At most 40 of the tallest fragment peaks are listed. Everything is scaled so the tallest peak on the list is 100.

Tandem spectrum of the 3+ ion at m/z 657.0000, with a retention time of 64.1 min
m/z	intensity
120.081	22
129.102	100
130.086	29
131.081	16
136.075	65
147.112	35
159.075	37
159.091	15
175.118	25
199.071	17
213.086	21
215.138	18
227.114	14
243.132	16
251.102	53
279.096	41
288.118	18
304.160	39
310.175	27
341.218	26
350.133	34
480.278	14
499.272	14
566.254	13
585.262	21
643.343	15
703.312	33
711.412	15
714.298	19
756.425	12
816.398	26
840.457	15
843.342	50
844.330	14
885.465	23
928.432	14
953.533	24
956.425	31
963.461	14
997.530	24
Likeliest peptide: SRPEDEELKELYGLYK
Estimated confidence: confident, 99%
Competing matches: none close
Modifications: none
Monoisotopic mass: 1967.9840 Da
Error: -3.0 ppm
Intensity explained: 44%
Cleavages seen: 10 of 15
Organism: Mus musculus
Measured neutral mass: 1967.978 Da
Residues whose order the peaks leave open: S1-D5, G13-L14
Fragment annotation: y1-H2O (129.102) | Y immonium (136.075) | b7 (843.342) | y1 (147.112) | b8 (956.425) | y1-NH3 (130.086) | y2 (310.175) | y7 (885.465) | b5 (585.262) | b6 (714.298) | y5 (643.343) | a8 (928.432) | b2-NH3 (227.114) | y4 (480.278) | y6 (756.425)
Probably mixed in: DYAFIHFDER [z=2] - y1 (175.118) | b2 (279.096) | y2 (304.160) | b3 (350.133) | y4 (566.254) | y5 (703.312) | y6 (816.398) | y7 (963.461)

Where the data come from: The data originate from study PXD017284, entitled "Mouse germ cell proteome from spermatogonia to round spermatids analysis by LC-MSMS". This sample is of Mus musculus origin. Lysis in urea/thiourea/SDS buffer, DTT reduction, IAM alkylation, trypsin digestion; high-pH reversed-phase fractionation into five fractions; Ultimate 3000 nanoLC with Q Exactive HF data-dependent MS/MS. Sample details: material: male germ cells; fraction: fraction 1. Digested with trypsin. The mass spectrometer used was Q Exactive HF, with HCD as the fragmentation method.